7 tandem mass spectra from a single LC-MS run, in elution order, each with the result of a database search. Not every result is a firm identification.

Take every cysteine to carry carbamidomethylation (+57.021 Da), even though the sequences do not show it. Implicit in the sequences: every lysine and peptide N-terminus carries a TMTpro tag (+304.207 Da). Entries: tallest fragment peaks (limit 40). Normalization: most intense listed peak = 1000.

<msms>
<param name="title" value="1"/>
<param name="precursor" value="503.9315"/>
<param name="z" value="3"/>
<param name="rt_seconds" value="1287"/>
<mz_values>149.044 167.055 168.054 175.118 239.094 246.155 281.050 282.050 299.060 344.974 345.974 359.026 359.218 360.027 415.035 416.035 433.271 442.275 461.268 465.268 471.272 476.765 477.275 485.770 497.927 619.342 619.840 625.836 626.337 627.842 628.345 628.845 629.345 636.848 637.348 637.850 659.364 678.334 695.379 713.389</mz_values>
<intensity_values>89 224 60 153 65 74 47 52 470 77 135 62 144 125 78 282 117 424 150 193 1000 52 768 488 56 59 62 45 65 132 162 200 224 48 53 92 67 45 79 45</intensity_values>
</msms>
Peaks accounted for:
mz,ion
175.118,y1 +R
246.155,y2 +A
442.275,y4 +PV
433.271,b1 +Q
359.218,b3^2 +QR
695.379,y7-H3PO4
485.770,b6-H3PO4^2
471.272,precursor-H3PO4^3
497.927,precursor-H2O^3
Suggested sequence: QQRPSS(ph)PVAR, high

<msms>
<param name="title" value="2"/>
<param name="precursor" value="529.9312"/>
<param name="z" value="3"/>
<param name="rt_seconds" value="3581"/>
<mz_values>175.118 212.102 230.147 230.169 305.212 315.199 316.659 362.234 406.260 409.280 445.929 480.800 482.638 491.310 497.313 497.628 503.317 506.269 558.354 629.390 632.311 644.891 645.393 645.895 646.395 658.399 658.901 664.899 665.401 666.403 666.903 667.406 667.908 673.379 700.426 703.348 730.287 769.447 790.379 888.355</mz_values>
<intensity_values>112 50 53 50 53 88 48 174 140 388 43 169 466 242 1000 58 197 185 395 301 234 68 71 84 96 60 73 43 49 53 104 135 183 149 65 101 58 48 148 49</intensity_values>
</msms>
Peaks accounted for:
mz,ion
175.118,y1 +R
506.269,y4 +PAY
730.287,y6 +GS(ph)
888.355,y8 +SA
362.234,b1 +G
558.354,b3 +PV
629.390,b4 +A
700.426,b5 +A
632.311,y6-H3PO4
316.659,y6-H3PO4^2
703.348,y7-H3PO4
790.379,y8-H3PO4
769.447,b6-H2O
305.212,intact tag
Suggested sequence: GPVAASAGS(ph)PAYR, very high

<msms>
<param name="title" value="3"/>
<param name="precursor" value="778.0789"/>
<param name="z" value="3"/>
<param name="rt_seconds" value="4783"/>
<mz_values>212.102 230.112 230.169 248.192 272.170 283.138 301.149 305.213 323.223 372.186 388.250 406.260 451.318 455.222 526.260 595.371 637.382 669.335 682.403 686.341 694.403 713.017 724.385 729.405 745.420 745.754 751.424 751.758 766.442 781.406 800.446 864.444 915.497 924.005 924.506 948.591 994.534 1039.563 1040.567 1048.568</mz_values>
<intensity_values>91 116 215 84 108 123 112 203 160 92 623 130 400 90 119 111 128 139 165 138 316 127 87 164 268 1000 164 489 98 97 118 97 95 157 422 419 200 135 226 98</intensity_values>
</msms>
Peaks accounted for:
mz,ion
272.170,y2 +PR
948.591,y5 +PFK
924.005,y14^2
915.497,y14-NH3^2
745.420,precursor-H3PO4^3
305.213,intact tag
Suggested sequence: T(ph)PTQTNGSNVPFKPR, very low; TPT(ph)QTNGSNVPFKPR, very low; TPTQT(ph)NGSNVPFKPR, very low; TPTQTNGS(ph)NVPFKPR, very low
The doubt is over which residue is modified.

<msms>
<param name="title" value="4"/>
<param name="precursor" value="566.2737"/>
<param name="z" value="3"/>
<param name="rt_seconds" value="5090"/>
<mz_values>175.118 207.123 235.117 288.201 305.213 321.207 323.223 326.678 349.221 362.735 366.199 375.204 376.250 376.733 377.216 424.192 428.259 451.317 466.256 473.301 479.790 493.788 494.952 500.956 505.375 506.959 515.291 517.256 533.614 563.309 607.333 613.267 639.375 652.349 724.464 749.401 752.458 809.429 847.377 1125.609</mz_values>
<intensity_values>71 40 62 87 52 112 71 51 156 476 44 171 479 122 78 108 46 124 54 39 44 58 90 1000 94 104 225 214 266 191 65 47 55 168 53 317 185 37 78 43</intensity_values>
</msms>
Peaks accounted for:
mz,ion
175.118,y1 +R
288.201,y2 +L
613.267,y5 +SAS(ph)
847.377,y7 +PH
424.192,y7^2
376.250,b1 +A
473.301,b2 +P
428.259,y4-H3PO4
515.291,y5-H3PO4
652.349,y6-H3PO4
326.678,y6-H3PO4^2
749.401,y7-H3PO4
375.204,y7-H3PO4^2
639.375,b4-H3PO4
752.458,b5-H3PO4
493.788,b7-H3PO4^2
533.614,precursor-H3PO4^3
207.123,int(PH-CO)
235.117,int(PH)
305.213,intact tag
Suggested sequence: APPS(ph)LPHSAS(ph)LR, high; APPS(ph)LPHS(ph)ASLR, very low
The doubt is over which residue is modified.

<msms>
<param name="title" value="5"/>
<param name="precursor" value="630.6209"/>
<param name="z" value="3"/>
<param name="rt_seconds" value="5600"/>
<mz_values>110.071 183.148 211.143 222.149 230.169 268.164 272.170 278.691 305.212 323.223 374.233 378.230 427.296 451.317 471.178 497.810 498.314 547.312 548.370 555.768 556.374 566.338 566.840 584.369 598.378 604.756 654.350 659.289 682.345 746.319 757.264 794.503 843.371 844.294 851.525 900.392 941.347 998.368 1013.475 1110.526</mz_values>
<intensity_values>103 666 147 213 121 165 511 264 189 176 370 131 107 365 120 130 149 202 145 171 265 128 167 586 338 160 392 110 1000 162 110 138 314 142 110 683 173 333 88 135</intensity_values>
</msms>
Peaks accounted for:
mz,ion
272.170,y2 +PR
757.264,y6
844.294,y7 +S
941.347,y8 +P
471.178,y8^2
998.368,y9 +G
604.756,y11^2 +PI
682.345,b3 +S(ph)PL
659.289,y6-H3PO4
746.319,y7-H3PO4
843.371,y8-H3PO4
900.392,y9-H3PO4
1013.475,y10-H3PO4
1110.526,y11-H3PO4
555.768,y11-H3PO4^2
584.369,b3-H3PO4
794.503,b5-H3PO4
851.525,b6-H3PO4
654.350,a3
183.148,int(PL-CO)
211.143,int(PL)
268.164,int(PIG)
305.212,intact tag
Suggested sequence: S(ph)PLPIGPSSCAS(ph)PR, high

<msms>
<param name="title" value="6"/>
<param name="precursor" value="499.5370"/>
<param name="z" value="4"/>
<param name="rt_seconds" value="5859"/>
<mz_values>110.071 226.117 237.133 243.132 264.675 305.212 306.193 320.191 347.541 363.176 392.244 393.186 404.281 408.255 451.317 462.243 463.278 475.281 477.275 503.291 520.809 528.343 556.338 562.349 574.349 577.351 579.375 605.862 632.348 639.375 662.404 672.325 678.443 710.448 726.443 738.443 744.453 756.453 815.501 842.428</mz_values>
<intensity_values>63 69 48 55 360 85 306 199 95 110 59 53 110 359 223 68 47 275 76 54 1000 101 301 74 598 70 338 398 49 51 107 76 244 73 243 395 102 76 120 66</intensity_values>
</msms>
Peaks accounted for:
mz,ion
451.317,y1 +K
579.375,y2 +Q
678.443,y3 +V
815.501,y4 +H
408.255,y4^2
520.809,y6^2 +PQ
347.541,y6^3
577.351,y7^2 +L
605.862,y8^2 +G
662.404,y9^2 +L
392.244,b1 +S
672.325,b3 +T(ph)V
842.428,b5 +LG
562.349,y2-NH3
475.281,b2-H3PO4
574.349,b3-H3PO4
744.453,b5-H3PO4
226.117,int(PQ)
237.133,int(HV)
363.176,int(PQH)
462.243,int(PQHV)
110.071,imm(H)
305.212,intact tag
Suggested sequence: ST(ph)VLGLPQHVQK, high

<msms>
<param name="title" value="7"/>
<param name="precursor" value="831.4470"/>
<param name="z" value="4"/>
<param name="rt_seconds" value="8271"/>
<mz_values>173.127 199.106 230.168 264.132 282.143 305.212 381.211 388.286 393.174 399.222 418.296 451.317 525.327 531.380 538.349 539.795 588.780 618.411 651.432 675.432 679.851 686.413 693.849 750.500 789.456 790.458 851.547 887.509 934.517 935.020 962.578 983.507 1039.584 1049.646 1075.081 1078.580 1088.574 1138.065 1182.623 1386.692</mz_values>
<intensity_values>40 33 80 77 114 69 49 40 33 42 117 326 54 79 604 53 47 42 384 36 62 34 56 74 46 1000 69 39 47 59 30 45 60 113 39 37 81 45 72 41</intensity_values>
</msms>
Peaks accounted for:
mz,ion
451.317,y1 +K
538.349,y2 +S
651.432,y3 +L
750.500,y4 +V
851.547,y5 +T
1049.646,y7 +PT
525.327,y7^2
418.296,b1 +L
531.380,b2 +L
618.411,b3 +S
675.432,b4 +G
790.458,b5 +D
887.509,b6 +P
1182.623,b9-H3PO4
983.507,b13-H3PO4^2
1088.574,b15-H3PO4^2
199.106,int(PT)
399.222,int(PTTV)
305.212,intact tag
Suggested sequence: LLSGDPPES(ph)PSKS(ph)PLPTTVLSK, moderate; LLSGDPPES(ph)PS(ph)KSPLPTTVLSK, very low; LLSGDPPESPS(ph)KS(ph)PLPTTVLSK, very low
The doubt is over which residue is modified.

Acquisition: The enzyme used for digestion was trypsin. The data were collected using HCD fragmentation.